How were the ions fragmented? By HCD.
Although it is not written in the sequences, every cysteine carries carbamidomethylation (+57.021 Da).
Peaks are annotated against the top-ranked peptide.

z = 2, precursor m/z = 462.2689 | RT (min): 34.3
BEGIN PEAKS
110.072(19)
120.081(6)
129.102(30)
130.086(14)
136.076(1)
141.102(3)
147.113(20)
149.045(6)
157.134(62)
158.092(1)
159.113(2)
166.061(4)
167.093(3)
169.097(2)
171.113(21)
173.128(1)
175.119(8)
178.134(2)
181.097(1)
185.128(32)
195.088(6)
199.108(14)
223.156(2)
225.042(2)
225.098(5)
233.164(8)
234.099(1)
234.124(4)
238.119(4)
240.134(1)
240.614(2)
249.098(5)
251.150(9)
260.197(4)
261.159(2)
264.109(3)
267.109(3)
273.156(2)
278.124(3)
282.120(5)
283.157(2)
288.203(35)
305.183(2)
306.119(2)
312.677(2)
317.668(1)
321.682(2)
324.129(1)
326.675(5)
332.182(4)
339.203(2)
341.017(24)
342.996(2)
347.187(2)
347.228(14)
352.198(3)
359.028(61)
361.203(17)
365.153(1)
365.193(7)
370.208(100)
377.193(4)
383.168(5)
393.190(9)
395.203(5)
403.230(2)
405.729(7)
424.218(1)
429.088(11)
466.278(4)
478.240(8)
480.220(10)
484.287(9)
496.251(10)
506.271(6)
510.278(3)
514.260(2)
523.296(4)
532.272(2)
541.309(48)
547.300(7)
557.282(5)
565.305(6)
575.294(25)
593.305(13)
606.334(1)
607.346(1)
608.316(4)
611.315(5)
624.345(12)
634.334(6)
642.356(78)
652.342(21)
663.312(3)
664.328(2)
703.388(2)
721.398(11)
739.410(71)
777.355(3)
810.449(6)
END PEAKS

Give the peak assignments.
| m/z | ion |
|---|---|
| 110.072 | imm. H |
| 129.102 | y1-H2O |
| 130.086 | y1-NH3 |
| 141.102 | int. AP-CO |
| 147.113 | y1 |
| 157.134 | a2 |
| 167.093 | int. GH-CO |
| 169.097 | int. AP |
| 171.113 | int. PT-CO |
| 181.097 | int. PT-H2O |
| 185.128 | b2 |
| 195.088 | int. GH |
| 199.108 | int. PT |
| 225.098 | int. HS |
| 260.197 | y2 |
| 264.109 | int. GHS-H2O |
| 282.120 | int. GHS |
| 312.677 | y6-H2O^2 |
| 321.682 | y6^2 |
| 347.228 | y3 |
| 361.203 | y7-H2O^2 |
| 370.208 | y7^2 |
| 383.168 | int. TGHS |
| 393.190 | int. PTGH |
| 395.203 | int. GHSL |
| 405.729 | y8^2 |
| 466.278 | y4-H2O |
| 480.220 | int. PTGHS |
| 484.287 | y4 |
| 523.296 | y5-H2O |
| 541.309 | y5 |
| 593.305 | int. PTGHSL |
| 624.345 | y6-H2O |
| 642.356 | y6 |
| 721.398 | y7-H2O |
| 739.410 | y7 |
| 810.449 | y8 |

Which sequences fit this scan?
1) IAPTGHSLK, 0.99